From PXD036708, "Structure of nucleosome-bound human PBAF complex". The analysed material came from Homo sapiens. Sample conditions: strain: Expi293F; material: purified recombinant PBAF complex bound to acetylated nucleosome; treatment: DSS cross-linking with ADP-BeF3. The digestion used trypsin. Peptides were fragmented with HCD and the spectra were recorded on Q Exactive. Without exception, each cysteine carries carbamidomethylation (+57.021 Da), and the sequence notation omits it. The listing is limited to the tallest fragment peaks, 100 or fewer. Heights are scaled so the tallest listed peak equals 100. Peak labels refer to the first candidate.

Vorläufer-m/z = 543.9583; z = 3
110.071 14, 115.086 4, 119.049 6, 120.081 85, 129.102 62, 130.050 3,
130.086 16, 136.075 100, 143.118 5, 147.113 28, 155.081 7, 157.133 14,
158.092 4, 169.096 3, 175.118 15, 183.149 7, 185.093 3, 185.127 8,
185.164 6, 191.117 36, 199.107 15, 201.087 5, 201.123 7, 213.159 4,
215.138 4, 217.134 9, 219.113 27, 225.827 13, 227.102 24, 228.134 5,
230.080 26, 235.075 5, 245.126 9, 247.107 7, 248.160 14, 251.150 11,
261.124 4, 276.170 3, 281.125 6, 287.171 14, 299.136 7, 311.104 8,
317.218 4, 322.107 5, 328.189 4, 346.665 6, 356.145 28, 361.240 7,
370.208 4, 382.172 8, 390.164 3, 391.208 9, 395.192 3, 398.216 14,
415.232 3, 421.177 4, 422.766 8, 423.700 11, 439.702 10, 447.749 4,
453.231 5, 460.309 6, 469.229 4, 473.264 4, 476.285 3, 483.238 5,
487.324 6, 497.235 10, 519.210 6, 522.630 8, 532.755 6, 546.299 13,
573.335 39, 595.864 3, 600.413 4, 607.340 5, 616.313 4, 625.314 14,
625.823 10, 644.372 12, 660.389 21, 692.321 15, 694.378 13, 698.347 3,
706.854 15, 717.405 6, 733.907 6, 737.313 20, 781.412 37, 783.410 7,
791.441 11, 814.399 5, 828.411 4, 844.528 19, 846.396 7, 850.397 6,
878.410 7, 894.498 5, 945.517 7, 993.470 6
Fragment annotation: 120.08 [immonium F] | 129.10 [y1-H2O] | 130.09 [y1-NH3] | 136.08 [immonium Y] | 147.11 [y1] | 228.13 [internal-GIG] | 247.11 [b2-CH4SO] | 311.10 [b2] | 317.22 [y3] | 415.23 [internal-PFLG] | 422.77 [y8 2+] | 487.32 [y5] | 522.63 [precursor-CH4SO 3+] | 595.86 [y11 2+] | 600.41 [y6] | 660.39 [y12 2+] | 733.91 [y13 2+] | 844.53 [y8]
Likeliest peptide: YM[+15.9949]EAFKPFLGIGLK, near certain
Mods: oxidation on M2 | Precursor error: -6.5 ppm | Share of listed intensity explained: 34% | Backbone bonds with an ion: 8 of 13 | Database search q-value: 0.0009 | Source protein: Importin subunit beta-1 (KPNB1, Q14974) | Protein positions: 646-659 | Taxon: Homo sapiens | Observed mass: 1628.853 Da | Residues whose order the peaks leave open: A4-K6, P7-F8, G10-I11, G12-L13
Likely also present: AFYPEEISSM[+15.9949]VLTK (3+, m/z 544.27): 219.11 [b2] | 248.16 [y2] | 460.31 [y4] | 694.38 [y6] | 737.31 [b6] | 781.41 [y7] | 850.40 [b7] | 894.50 [y8]